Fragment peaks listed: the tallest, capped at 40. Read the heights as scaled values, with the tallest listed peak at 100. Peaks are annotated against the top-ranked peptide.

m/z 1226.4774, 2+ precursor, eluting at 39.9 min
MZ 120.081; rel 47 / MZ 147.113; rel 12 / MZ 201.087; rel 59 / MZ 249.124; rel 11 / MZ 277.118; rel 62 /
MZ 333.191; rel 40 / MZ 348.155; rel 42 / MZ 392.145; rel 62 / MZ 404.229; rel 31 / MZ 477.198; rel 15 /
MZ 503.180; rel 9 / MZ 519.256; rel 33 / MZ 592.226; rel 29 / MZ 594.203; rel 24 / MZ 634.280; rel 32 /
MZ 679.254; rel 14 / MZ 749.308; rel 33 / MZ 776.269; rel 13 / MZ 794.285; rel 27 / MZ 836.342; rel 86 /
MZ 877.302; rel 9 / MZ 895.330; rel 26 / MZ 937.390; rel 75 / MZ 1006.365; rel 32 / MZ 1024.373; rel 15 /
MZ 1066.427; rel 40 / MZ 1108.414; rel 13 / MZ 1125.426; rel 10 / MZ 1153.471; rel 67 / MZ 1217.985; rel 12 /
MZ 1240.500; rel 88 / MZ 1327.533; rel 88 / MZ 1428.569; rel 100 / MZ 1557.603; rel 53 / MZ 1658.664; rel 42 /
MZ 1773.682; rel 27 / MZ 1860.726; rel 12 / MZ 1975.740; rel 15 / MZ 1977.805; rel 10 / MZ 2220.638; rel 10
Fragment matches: 147.113 y1 +K | 333.191 y2 +W | 404.229 y3 +A | 519.256 y4 +D | 634.280 y5 +D | 749.308 y6 +D | 836.342 y7 +S | 937.390 y8 +T | 1066.427 y9 +E | 1153.471 y10 +S | 1240.500 y11 +S | 1327.533 y12 +S | 1428.569 y13 +T | 1557.603 y14 +E | 1658.664 y15 +T | 1773.682 y16 +D | 1860.726 y17 +S | 1975.740 y18 +D | 201.087 b2 +AE | 348.155 b3 +F | 477.198 b4 +E | 592.226 b5 +D | 679.254 b6 +S | 794.285 b7 +D | 895.330 b8 +T | 1024.373 b9 +E | 1125.426 b10 +T | 776.269 b7-H2O | 1006.365 b9-H2O | 249.124 int EF-CO | 277.118 int EF | 392.145 int FED | 120.081 imm F
ID: AEFEDSDTETSSSETSDDDAWK, probability 0.99
Modifications: none
Formula: C99H142N24O49
Theoretical neutral mass: 2450.9357 Da
Matched intensity: 94%
Bond coverage: 20 of 21
Precursor neutral mass: 2450.940 Da
Residues whose order the peaks leave open: A1-E2

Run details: Material from Homo sapiens was analysed. Protease: trypsin. Peptides were fragmented with HCD.